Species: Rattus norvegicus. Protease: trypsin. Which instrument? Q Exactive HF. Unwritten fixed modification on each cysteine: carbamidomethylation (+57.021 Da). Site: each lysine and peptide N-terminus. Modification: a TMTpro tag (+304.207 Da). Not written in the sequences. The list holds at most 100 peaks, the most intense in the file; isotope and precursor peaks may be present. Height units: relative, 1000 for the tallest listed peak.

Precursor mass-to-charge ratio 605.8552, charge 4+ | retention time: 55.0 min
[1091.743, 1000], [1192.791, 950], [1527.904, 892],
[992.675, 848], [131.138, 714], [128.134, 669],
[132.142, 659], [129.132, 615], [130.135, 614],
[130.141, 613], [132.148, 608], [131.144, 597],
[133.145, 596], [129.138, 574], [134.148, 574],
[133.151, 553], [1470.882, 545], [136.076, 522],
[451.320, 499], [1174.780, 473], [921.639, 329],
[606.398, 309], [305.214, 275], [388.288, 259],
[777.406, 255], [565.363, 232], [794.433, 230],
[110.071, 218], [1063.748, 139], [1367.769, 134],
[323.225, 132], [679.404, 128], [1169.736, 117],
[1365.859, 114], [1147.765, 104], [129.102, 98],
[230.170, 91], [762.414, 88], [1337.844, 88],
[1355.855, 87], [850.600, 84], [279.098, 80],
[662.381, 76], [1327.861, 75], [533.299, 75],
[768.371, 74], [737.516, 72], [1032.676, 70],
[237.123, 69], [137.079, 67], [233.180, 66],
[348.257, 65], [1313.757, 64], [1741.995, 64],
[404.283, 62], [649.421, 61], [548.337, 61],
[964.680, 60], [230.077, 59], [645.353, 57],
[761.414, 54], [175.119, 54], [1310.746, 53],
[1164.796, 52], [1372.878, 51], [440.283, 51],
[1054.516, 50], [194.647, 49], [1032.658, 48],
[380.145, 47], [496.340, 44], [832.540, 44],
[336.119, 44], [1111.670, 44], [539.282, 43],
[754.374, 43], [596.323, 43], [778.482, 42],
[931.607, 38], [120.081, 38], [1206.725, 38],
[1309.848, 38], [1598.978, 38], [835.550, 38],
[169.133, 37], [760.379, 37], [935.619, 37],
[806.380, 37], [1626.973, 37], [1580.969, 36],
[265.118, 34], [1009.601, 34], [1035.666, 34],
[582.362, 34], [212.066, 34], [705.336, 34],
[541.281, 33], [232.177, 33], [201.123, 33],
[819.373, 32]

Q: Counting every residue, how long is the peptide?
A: 14 residues long.

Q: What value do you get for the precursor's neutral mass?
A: The calculation (m/z − 1.00728) × 4 returns 2419.392 Da.

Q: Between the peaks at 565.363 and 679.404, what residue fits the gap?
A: The difference is 114.041, which corresponds to asparagine (N), residue mass 114.043.

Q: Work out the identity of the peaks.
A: 451.320 -> y1, 565.363 -> y2, 679.404 -> y3, 794.433 -> y4, 737.516 -> b1, 850.600 -> b2, 921.639 -> b3, 992.675 -> b4, 1091.743 -> b5, 1192.791 -> b6, 1355.855 -> b7, 1470.882 -> b8, 1527.904 -> b9, 1626.973 -> b10, 1741.995 -> b11, 548.337 -> y2-17, 662.381 -> y3-17, 777.406 -> y4-17, 1174.780 -> b6-18, 1337.844 -> b7-18, 964.680 -> a4, 1063.748 -> a5, 1164.796 -> a6, 1327.861 -> a7, 1598.978 -> a10, 201.123 -> internal-VT, 230.077 -> internal-DN, 237.123 -> internal-TY-28, 265.118 -> internal-TY, 279.098 -> internal-YN[Deamidated], 336.119 -> internal-YN[Deamidated]G, 380.145 -> internal-TYN[Deamidated], 136.076 -> imm. Y, 305.214 -> intact tag, 128.134 -> tag reporter, 129.132 -> tag reporter, 129.138 -> tag reporter, 130.135 -> tag reporter, 130.141 -> tag reporter, 131.138 -> tag reporter, 131.144 -> tag reporter, 132.142 -> tag reporter, 132.148 -> tag reporter, 133.145 -> tag reporter, 133.151 -> tag reporter, 134.148 -> tag reporter, 137.079 -> imm. Y M+1

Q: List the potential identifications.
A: KLAAVTYN[Deamidated]GVDNNK (prob. 0.95)